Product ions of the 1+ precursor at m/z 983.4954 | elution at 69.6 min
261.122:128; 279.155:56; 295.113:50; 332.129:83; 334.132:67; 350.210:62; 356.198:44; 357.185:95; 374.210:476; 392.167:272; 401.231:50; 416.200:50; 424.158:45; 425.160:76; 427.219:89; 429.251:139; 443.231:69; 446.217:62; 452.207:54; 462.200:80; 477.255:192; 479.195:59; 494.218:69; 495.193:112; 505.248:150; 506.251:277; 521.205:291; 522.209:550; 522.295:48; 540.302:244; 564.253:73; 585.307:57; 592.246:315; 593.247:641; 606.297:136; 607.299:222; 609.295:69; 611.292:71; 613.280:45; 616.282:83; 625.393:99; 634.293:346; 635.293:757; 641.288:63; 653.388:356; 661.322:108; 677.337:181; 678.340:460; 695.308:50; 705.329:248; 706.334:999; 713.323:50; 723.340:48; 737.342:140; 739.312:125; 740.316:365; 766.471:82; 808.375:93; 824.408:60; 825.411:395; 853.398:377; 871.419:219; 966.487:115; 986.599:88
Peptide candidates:
* LPYMEAFI [90%]
Mods: none | Formula: C48H70N8O12S | Monoisotopic mass: 982.4834 Da | Intensity explained: 16% | Cleavages seen: 4 of 7 | Protein match: Cytochrome P450 1A1 (CYP1A1, P04798) | Residues: 365-372 | Species: Homo sapiens | Observed mass: 982.488 Da | Order not fixed by the main ion series: L1-Y3, F7-I8
Fragment matches:
261.122:128 [none]; 279.155:56 [none]; 295.113:50 [none]; 332.129:83 [none]; 334.132:67 [none]; 350.210:62 [y3]; 356.198:44 [none]; 357.185:95 [none]; 374.210:476 [b3]; 392.167:272 [none]; 401.231:50 [none]; 416.200:50 [none]; 424.158:45 [none]; 425.160:76 [none]; 427.219:89 [none]; 429.251:139 [none]; 443.231:69 [none]; 446.217:62 [none]; 452.207:54 [none]; 462.200:80 [none]; 477.255:192 [a4]; 479.195:59 [none]; 494.218:69 [none]; 495.193:112 [none]; 505.248:150 [b4]; 506.251:277 [none]; 521.205:291 [none]; 522.209:550 [none]; 522.295:48 [none]; 540.302:244 [none]; 564.253:73 [none]; 585.307:57 [none]; 592.246:315 [none]; 593.247:641 [none]; 606.297:136 [a5]; 607.299:222 [none]; 609.295:69 [none]; 611.292:71 [none]; 613.280:45 [none]; 616.282:83 [b5-H2O]; 625.393:99 [none]; 634.293:346 [b5]; 635.293:757 [none]; 641.288:63 [none]; 653.388:356 [none]; 661.322:108 [none]; 677.337:181 [a6]; 678.340:460 [none]; 695.308:50 [none]; 705.329:248 [b6]; 706.334:999 [none]; 713.323:50 [none]; 723.340:48 [none]; 737.342:140 [none]; 739.312:125 [none]; 740.316:365 [none]; 766.471:82 [none]; 808.375:93 [none]; 824.408:60 [none]; 825.411:395 [none]; 853.398:377 [none]; 871.419:219 [none]; 966.487:115 [none]; 986.599:88 [none]

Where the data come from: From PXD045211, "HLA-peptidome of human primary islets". Taxonomy: Homo sapiens. Recorded for this sample: material: pancreatic islets; clinical group: non-diabetic donor; treatment: none (untreated); extract: HLA class I-bound peptides (W6/32 immunoprecipitation). The peptides were measured without protease digestion. Spectra were acquired on timsTOF SCP.